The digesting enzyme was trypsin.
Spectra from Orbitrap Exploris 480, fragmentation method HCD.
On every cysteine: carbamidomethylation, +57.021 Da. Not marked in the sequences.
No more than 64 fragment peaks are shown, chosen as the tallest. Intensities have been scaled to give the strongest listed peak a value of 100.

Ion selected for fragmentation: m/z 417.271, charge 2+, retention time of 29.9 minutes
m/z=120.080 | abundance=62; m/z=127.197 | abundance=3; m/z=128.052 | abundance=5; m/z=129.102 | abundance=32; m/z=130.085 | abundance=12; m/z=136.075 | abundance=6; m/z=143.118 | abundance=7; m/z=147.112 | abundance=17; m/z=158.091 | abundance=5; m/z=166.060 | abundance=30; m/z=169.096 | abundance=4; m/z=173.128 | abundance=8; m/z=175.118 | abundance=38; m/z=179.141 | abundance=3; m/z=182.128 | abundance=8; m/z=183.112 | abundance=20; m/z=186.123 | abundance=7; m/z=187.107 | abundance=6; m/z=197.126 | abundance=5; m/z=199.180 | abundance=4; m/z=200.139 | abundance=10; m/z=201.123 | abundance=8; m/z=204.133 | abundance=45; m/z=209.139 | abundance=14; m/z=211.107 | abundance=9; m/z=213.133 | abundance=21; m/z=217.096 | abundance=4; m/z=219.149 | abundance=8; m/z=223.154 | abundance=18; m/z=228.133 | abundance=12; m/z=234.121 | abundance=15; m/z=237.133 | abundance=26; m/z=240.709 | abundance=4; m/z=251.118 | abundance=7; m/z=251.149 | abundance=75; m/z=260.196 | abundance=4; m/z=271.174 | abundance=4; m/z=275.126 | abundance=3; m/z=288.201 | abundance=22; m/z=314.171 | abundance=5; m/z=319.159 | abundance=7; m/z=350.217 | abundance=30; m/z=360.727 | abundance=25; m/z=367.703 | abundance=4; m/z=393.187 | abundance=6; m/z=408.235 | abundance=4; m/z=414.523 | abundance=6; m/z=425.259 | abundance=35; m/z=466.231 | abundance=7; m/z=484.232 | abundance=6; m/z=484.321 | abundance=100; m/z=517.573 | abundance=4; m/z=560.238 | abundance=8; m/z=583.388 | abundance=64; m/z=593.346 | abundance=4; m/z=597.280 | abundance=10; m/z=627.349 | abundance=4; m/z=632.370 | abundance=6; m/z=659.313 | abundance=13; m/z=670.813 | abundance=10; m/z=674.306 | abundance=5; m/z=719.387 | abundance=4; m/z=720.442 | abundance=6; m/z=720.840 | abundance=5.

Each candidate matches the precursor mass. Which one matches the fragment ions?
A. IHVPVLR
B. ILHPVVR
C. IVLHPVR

The answer is A. b and y ions matched in the spectrum: 8 for A, 3 for B and 3 for C.

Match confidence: 98%
Labelled peaks:
ion	m/z
y1-NH3	158.091
y1	175.118
a2	223.154
b2	251.149
y2-NH3	271.174
y2	288.201
b3	350.217
y6 2+	360.727
y4	484.321
y5	583.388
y6	720.442